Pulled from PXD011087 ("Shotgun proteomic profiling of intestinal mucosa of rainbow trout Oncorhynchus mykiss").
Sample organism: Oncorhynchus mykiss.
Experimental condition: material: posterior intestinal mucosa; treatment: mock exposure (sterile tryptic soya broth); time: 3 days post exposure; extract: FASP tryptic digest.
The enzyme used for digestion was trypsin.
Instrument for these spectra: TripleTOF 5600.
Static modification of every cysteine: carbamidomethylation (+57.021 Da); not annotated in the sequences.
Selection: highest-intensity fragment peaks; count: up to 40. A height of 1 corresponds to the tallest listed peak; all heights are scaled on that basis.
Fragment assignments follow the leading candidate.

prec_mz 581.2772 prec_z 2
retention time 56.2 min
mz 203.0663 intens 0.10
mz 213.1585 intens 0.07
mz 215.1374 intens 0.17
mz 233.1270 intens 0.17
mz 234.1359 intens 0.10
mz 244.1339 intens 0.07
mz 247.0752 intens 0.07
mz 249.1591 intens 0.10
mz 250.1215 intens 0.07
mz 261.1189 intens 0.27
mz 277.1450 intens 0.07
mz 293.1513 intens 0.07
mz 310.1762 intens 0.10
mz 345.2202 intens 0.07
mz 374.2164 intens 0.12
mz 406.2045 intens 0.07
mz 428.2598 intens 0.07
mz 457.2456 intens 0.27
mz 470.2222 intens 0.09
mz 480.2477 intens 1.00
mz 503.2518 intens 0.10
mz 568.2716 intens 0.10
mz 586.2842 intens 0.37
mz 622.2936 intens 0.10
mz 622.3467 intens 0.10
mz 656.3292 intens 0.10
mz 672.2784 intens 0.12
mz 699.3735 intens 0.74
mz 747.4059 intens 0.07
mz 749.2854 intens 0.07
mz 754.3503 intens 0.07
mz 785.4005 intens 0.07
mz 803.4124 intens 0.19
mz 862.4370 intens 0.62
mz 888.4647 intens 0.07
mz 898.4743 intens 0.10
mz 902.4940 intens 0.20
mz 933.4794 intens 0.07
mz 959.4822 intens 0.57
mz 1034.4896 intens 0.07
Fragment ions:
310.1762 y2
457.2456 y3
586.2842 y4
699.3735 y5
862.4370 y6
959.4822 y7
480.2477 y7^2
203.0663 b2
293.1513 y2-NH3
568.2716 y4-H2O
503.2518 internal-PYLE
Shortlist:
1. SDPYLEFYK (firm)
Modified residues: none | Theoretical neutral mass: 1160.5390 Da | Share of listed intensity explained: 57% | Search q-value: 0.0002 | Source protein: Copine III (cpne3, A0A8C7SAQ8) | Position in protein: 175-183 | Neutral mass: 1160.540 Da | Order not fixed by the main ion series: S1-D2, Y8-K9